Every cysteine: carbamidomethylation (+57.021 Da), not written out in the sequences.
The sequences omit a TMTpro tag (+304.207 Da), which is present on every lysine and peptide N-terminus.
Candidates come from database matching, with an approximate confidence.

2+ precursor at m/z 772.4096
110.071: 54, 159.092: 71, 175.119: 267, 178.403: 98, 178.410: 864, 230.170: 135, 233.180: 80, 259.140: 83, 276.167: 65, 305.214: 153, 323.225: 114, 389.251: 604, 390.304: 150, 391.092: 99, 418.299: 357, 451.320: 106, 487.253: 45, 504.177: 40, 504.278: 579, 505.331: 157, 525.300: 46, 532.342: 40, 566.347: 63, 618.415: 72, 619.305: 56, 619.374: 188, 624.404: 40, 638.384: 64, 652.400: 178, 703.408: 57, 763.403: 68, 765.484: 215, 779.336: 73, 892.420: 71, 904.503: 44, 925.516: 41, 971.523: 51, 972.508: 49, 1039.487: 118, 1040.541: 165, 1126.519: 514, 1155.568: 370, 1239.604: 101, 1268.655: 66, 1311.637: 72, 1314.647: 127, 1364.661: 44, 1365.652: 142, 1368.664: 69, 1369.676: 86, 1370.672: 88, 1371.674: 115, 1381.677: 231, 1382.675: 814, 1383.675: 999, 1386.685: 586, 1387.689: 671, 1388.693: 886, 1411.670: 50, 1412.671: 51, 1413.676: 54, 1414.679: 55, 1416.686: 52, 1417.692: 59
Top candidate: ISFLCDDLTR
Conf.: confident
Molecular formula: C61[13C]7H111N15[15N]2O21S
Calculated monoisotopic mass: 1542.8037 Da
Bond coverage: 9 of 9
Organism: Homo sapiens
Residues whose order the peaks leave open: none
Marked peaks:
* 389.251 = y3
* 504.278 = y4
* 1126.519 = y9
* 1155.568 = b7
* 418.299 = b1
* 175.119 = y1
* 765.484 = b4
* 652.400 = b3
* 1040.541 = b6
* 505.331 = b2
* 305.214 = cleaved tag
* 390.304 = a1
* 1039.487 = y8
* 391.092 = internal CDD
* 259.140 = y2-NH3
* 779.336 = y6
* 892.420 = y7
* 763.403 = precursor-H2O 2+
* 1268.655 = b8
* 276.167 = y2
* 619.305 = y5
* 487.253 = y4-NH3
* 925.516 = b5
* 624.404 = a3
* 504.177 = internal LCDD

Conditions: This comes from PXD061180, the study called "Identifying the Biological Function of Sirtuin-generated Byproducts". Sample source (organism): Homo sapiens. The digestion used trypsin. Acquired on Orbitrap Fusion Lumos with HCD.